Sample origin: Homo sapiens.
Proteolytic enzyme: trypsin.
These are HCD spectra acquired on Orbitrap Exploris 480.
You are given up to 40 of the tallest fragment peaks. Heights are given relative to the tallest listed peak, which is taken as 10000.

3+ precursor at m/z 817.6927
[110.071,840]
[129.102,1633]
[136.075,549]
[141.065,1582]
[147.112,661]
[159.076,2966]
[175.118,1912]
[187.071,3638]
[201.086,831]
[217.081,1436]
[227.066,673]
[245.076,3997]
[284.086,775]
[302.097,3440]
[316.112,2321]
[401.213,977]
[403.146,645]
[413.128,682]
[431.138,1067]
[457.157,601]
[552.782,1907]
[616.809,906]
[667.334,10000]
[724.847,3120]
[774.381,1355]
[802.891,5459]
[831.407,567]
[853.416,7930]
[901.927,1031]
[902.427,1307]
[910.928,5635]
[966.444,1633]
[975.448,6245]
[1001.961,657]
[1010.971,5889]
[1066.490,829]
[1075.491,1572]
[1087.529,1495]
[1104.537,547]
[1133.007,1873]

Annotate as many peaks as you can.
ion	m/z
y1 +R	175.118
y3 +PE	401.213
y8++	552.782
y10++ +GA	616.809
y11++ +T	667.334
y12++ +D	724.847
y13++ +V	774.381
y14++ +G	802.891
y15++ +T	853.416
y16++ +D	910.928
y17++ +E	975.448
y18++ +A	1010.971
y19++ +E	1075.491
y20++ +D	1133.007
b2 +GE	187.071
b3 +D	302.097
b4 +E	431.138
y8-NH3	1087.529
y16-H2O++	901.927
y17-H2O++	966.444
y18-H2O++	1001.961
y19-H2O++	1066.490
b3-H2O	284.086
b4-H2O	413.128
a2	159.076
a4	403.146
int. EA	201.086
int. DT	217.081
int. ED-H2O	227.066
int. ED	245.076
int. DEA	316.112
immonium Y	136.075
y16-H2O++ isotope	902.427

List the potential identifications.
GEDEAEDTGVDTGAPYWTRPER
Posterior probability: 99%

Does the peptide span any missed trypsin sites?
There are none.